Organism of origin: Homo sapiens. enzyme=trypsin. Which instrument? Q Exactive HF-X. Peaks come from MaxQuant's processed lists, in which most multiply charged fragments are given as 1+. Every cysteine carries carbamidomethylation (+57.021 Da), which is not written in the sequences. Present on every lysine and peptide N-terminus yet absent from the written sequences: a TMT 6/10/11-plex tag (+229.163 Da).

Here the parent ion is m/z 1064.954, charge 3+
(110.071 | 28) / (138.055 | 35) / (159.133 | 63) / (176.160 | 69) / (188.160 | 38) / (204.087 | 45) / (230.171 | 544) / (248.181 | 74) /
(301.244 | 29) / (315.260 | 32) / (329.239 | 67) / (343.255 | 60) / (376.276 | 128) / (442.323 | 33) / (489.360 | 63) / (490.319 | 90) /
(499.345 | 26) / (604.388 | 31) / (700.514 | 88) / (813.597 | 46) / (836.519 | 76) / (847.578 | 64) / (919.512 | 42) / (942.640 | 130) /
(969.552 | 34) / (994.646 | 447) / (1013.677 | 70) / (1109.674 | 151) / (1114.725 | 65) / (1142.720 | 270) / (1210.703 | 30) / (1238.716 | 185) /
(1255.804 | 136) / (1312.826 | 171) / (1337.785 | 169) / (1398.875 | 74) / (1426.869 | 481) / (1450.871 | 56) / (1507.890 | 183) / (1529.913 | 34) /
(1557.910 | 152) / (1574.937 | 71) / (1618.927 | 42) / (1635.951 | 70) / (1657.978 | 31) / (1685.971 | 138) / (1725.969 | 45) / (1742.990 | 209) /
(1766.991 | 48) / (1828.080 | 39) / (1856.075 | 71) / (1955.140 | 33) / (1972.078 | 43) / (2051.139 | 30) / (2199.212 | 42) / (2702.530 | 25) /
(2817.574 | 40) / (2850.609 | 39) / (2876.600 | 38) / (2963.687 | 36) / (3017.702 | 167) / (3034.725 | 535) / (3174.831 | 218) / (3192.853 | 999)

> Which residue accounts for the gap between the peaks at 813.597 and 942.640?
Observed difference: 129.043. Matching residue: glutamate (E). Residue mass: 129.043.

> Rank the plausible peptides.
{"LKLEAELGNMQGLVEDFKNK": "99%"}

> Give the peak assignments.
376.28 = y(1) | 490.32 = y(2) | 847.58 = y(3) | 994.65 = y(4) | 1109.67 = y(5) | 1238.72 = y(6) | 1337.79 = y(7) | 1450.87 = y(8) | 1507.89 = y(9) | 1635.95 = y(10) | 1766.99 = y(11) | 2051.14 = y(14) | 2850.61 = y(19) | 343.26 = b(1) | 700.51 = b(2) | 813.60 = b(3) | 942.64 = b(4) | 1013.68 = b(5) | 1142.72 = b(6) | 1255.80 = b(7) | 1312.83 = b(8) | 1426.87 = b(9) | 1557.91 = b(10) | 1685.97 = b(11) | 1742.99 = b(12) | 1856.08 = b(13) | 1955.14 = b(14) | 2199.21 = b(16) | 2817.57 = b(19) | 1618.93 = y(10)-NH3 | 1725.97 = b(12)-NH3 | 315.26 = a(1) | 1114.73 = a(6) | 1398.88 = a(9) | 1529.91 = a(10) | 1657.98 = a(11) | 1828.08 = a(13) | 3192.85 = p | 230.17 = intact tag

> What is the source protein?
Keratin, type II cytoskeletal 8 (KRT8, P05787), residues 159 to 178.

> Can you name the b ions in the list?
b1, b2, b3, b4, b5, b6, b7, b8, b9, b10, b11, b12, b13, b14, b16 and b19.